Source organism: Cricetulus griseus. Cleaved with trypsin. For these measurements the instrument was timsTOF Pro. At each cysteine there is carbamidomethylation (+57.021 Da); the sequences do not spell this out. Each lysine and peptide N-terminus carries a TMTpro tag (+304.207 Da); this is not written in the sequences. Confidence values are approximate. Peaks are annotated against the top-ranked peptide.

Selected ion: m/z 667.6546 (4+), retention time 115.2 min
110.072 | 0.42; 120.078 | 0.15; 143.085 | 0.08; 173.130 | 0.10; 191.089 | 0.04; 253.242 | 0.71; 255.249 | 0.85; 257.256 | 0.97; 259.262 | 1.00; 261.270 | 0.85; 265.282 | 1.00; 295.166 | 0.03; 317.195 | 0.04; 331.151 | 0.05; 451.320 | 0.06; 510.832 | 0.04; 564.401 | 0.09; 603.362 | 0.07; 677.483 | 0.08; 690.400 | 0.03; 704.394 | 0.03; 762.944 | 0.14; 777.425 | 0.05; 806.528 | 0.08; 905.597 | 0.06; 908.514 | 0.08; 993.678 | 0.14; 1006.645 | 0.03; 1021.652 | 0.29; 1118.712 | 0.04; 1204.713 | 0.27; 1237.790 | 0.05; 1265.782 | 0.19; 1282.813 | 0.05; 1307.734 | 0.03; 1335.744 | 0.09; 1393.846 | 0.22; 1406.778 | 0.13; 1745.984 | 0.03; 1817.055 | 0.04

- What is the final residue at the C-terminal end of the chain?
  K = lysine.

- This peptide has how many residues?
  Length: 15 residues.

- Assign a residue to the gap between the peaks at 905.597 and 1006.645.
  Between the peaks lies a gap of 101.048, matching threonine (T), for which the residue mass is 101.048.

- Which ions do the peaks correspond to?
  y1 +K at 451.32, y2 +I at 564.40, y3 +I at 677.48, y4 +E at 806.53, y5 +V at 905.60, y6 +T at 1006.65, b4 at 1021.65, b5 +P at 1118.71, b6 +F at 1265.78, b7 +Q at 1393.85, b8++ +M at 762.94, a6 at 1237.79, imm H at 110.07, imm F at 120.08

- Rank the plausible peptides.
  KNGIPFQMHTVEIIK (confident)

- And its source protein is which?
  Glutathione S-transferase theta-2 (LOC100766034, G3HY07), residues 23 to 37.

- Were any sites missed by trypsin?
  The sequence shows 1: after K1.